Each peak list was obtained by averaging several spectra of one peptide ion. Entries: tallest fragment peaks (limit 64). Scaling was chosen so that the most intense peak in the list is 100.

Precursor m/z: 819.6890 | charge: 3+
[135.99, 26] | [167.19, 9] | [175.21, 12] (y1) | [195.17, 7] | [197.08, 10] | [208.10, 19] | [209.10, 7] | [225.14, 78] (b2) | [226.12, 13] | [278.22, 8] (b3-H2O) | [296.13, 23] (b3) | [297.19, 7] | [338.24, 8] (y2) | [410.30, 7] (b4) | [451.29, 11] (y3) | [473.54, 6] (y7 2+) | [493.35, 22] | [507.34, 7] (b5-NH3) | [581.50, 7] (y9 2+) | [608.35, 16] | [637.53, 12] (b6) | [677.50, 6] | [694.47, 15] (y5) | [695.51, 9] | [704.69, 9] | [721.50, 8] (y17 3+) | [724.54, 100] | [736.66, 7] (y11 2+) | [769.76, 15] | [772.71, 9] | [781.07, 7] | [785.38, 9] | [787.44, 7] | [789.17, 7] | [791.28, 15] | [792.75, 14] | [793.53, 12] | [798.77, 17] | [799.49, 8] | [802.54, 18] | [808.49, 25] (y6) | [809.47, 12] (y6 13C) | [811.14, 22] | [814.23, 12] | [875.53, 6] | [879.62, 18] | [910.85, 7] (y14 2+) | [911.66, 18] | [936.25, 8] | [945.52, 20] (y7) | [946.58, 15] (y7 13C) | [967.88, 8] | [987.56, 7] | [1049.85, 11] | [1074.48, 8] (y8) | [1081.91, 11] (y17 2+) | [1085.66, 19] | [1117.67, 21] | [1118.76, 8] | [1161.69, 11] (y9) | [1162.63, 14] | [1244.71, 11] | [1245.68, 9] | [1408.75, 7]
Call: SHANNLGYEYM(ox)SEHNNEIYR
Confidence: 99%
Other possibilities: n/a
Modifications: oxidation on M11
Elemental formula: C104H149N31O37S
Calculated mass: 2456.0451 Da
Backbone bonds with an ion: 13 of 19
Order not shown by the fragments: S1-H2, N5-L6, G7-E9, Y10-M11, N16-E17

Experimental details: The specimen is from Zea mays. Note that fragmentation was by HCD. Fragment tolerance: 0.5 m/z.